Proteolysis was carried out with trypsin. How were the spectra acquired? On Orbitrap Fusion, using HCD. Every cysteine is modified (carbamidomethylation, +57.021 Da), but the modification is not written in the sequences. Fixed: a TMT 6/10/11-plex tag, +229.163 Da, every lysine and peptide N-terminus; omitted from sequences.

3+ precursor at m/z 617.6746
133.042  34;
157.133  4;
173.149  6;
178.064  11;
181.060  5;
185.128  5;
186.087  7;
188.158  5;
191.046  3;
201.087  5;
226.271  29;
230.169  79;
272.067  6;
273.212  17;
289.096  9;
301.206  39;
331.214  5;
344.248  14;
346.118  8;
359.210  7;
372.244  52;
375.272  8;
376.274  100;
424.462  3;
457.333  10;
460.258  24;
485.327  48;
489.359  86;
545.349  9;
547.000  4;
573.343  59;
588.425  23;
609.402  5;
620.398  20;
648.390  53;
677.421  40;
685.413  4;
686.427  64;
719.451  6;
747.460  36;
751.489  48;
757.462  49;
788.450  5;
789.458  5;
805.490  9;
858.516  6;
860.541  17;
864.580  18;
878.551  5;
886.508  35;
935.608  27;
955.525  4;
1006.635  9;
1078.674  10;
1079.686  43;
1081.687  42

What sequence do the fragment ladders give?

The precursor ion at m/z 617.6746 carries charge 3+, so its neutral mass is 1850.002 Da.

Series: y; read from: C-terminus; start: water plus a proton (19.018):
y1 376.274: +357.256 = K(+229.16)
y2 489.359: +113.085 = L/I
y3 620.398: +131.039 = M
y4 677.421: +57.023 = G
Spacing between the final y ion and MH+: 1173.59 = a stretch that the mass alone does not identify

Take a proton (1.007) as the start and read the b series from the N-terminus:
b1 359.210: +358.203 = E with the terminal +229.16
b2 460.258: +101.048 = T
b3 573.343: +113.085 = L/I
b4 686.427: +113.084 = L/I
b5 757.462: +71.035 = A
b6 886.508: +129.046 = E

Given the precursor mass, the b ion at 886.508 and the y ion at 677.421 break bonds that are 288.09 apart: a mass that would fit C(+57.02) + Q

These steps get as far as ETLLAE[288.09 Da]GMLK, leaving the gaps open. Leu and Ile weigh the same, so both are written L.

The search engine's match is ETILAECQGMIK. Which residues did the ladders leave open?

Gap 288.09 -> C(+57.02)Q (288.089)
Total: 1850.005 Da calculated, 1850.002 Da from the precursor.

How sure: 99%
Peak assignments:
376.274	y1
489.359	y2
620.398	y3
677.421	y4
359.210	b1
460.258	b2
573.343	b3
686.427	b4
757.462	b5
886.508	b6
788.450	y5-NH3
331.214	a1
545.349	a3
858.516	a6
346.118	int CQG
133.042	Imm-C(cam)
230.169	whole tag